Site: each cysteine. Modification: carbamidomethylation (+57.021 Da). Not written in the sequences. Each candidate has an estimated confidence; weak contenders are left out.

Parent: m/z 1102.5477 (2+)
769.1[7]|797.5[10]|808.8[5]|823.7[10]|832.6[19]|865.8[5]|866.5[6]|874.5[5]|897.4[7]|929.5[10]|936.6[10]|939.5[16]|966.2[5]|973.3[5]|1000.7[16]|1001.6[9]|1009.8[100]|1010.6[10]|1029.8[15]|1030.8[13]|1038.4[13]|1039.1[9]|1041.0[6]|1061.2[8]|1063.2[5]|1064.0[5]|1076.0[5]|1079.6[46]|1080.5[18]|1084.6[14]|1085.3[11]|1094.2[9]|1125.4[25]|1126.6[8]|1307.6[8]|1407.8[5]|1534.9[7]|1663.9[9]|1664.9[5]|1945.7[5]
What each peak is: 832.6 is y14++; 897.4 is b9+; 929.5 is y16-H2O++; 1000.7 is y18-H2O++; 1009.8 is y18++; 1079.6 is y9+; 1080.5 is y9+ isotope; 1125.4 is b11+; 1126.6 is b11+ isotope; 1307.6 is y11+; 1534.9 is y13+; 1663.9 is y14+; 1664.9 is y14+ isotope
Top hit: ADAAPDEKVLDSGFREIENK - 90%
PTMs: none | Calculated monoisotopic mass: 2203.0757 Da | Matched intensity: 55% | Bonds covered: 5 of 19 | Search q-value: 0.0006 | Source protein: Polymeric immunoglobulin receptor (PIGR, P01833) | Neutral mass: 2203.081 Da | Stretches of unproven order: A1-D2, A3-D6, K8-V9, L10-D11, S12-K20

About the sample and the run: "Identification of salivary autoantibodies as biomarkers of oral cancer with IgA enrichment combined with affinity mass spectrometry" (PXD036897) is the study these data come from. This sample is of Homo sapiens origin. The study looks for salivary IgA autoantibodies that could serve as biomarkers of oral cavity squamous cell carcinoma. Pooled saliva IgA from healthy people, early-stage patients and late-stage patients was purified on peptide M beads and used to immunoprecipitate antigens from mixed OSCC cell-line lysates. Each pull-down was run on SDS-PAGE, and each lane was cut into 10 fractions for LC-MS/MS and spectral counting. Experimental condition: run type: fraction series; strain: OECM-1 and SCC4 cell lysate (mixed); material: antigens immunoprecipitated with salivary IgA; treatment: pull-down with pooled salivary IgA (peptide M beads); extract: SDS-PAGE in-gel tryptic digest; fraction: gel slice 04. The protease used was trypsin. Fragment spectra were generated by CID and measured on LTQ Orbitrap XL. Low-resolution MS/MS; allow 0.5 m/z on fragment masses.